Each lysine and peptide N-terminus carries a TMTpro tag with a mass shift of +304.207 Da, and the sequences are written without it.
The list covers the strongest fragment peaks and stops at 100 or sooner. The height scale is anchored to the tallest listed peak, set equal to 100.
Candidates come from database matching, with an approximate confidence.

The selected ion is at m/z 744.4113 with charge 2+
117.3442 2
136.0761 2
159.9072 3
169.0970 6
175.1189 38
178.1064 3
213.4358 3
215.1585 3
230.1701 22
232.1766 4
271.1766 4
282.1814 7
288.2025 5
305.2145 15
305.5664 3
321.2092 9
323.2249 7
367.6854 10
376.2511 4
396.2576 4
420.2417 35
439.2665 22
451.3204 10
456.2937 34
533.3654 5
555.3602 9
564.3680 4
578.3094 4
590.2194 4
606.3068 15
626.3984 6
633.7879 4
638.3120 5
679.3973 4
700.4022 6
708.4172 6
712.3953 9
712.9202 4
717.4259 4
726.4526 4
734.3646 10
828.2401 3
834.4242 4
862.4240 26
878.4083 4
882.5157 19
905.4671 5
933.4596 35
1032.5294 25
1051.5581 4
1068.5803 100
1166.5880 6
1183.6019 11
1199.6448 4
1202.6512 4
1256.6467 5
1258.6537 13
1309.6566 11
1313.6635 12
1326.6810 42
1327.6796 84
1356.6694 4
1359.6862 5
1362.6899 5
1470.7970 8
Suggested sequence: N(+0.98)GEQQAVPALR, 0.99
Precursor mass error: +1.1 ppm; Explained intensity: 55%; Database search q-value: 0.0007; Protein match: Protein disulfide-isomerase A5 (Pdia5, Q921X9); Protein positions: 358-368; Measured neutral mass: 1486.808 Da; Residues the ladder does not order: G2-E3, P8-A9
Fragment ions:
- 169.0970: int PA
- 175.1189: y1
- 271.1766: y2-NH3
- 282.1814: int PAL
- 288.2025: y2
- 305.2145: cleaved tag
- 420.2417: b1
- 439.2665: y4-NH3
- 456.2937: y4
- 555.3602: y5
- 578.3094: a3
- 606.3068: b3
- 626.3984: y6
- 734.3646: b4
- 834.4242: a5
- 862.4240: b5
- 882.5157: y8
- 905.4671: a6
- 933.4596: b6
- 1032.5294: b7
- 1051.5581: y10-NH3
- 1068.5803: y10
- 1183.6019: b9-NH3

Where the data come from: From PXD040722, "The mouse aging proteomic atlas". Source organism: Mus musculus. Proteomic atlas of aging across eight mouse tissues (aorta, brain, heart, kidney, liver, lung, gastrocnemius muscle, abdominal skin) from male mice aged 6, 15, 24 and 30 months, with 4 biological replicates per age. Whole-tissue lysates and, for five tissues, a low-soluble protein-enriched fraction were analysed with TMT16plex labelling, so each multiplexed run combines all ages. Sample conditions: strain: C57BL/6J; genotype: wild type; mixed in run: ages 6, 15, 24 and 30 months. Proteolysis: trypsin. Which instrument? Orbitrap Fusion Lumos.